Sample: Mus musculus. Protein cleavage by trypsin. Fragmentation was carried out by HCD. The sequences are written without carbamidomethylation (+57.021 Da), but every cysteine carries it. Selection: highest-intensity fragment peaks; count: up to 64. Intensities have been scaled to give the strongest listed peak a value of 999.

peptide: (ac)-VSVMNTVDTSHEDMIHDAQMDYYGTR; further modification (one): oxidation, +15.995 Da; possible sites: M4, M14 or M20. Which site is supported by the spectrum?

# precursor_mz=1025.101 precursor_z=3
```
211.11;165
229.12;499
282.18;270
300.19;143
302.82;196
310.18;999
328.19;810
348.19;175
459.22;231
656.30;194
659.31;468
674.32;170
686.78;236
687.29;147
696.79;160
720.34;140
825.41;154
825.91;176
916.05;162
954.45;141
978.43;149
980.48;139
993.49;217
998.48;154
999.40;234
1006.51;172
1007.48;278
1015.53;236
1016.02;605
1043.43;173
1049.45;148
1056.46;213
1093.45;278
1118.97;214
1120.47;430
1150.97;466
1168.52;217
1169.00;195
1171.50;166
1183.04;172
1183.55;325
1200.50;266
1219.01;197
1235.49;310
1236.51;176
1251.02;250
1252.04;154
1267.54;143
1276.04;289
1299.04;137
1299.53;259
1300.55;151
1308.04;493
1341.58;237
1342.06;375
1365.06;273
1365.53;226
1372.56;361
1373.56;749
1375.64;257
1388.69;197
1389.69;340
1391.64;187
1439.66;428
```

There is a fit between y9 at 1120.47, y10 at 1235.49 and y11 at 1372.56 and M20, and none between y9 at 1120.47, y10 at 1235.49 and y11 at 1372.56 and M14. Ion(s) y9 at 1120.47, y19^2+ at 1150.97 and y22^2+ at 1308.04: match for M20, no match for M4. M20 carries the modification: (ac)-VSVMNTVDTSHEDMIHDAQM(ox)DYYGTR.

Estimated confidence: secure, 99%
Marked peaks: 211.11 b2-18, 229.12 b2, 300.19 a3, 310.18 b3-18, 328.19 b3, 459.22 b4, 656.30 b6-18, 659.31 y5, 674.32 b6, 686.78 y11^2+, 916.05 y23^3+, 999.40 y16^2+, 1049.45 y8, 1093.45 y18^2+, 1118.97 y19-64^2+, 1120.47 y9, 1150.97 y19^2+, 1171.50 y10-64, 1200.50 y20^2+, 1219.01 y21-64^2+, 1235.49 y10, 1251.02 y21^2+, 1276.04 y22-64^2+, 1299.04 y22-18^2+, 1299.53 y22-17^2+, 1308.04 y22^2+, 1365.06 y23-17^2+, 1372.56 y11, 1373.56 y23^2+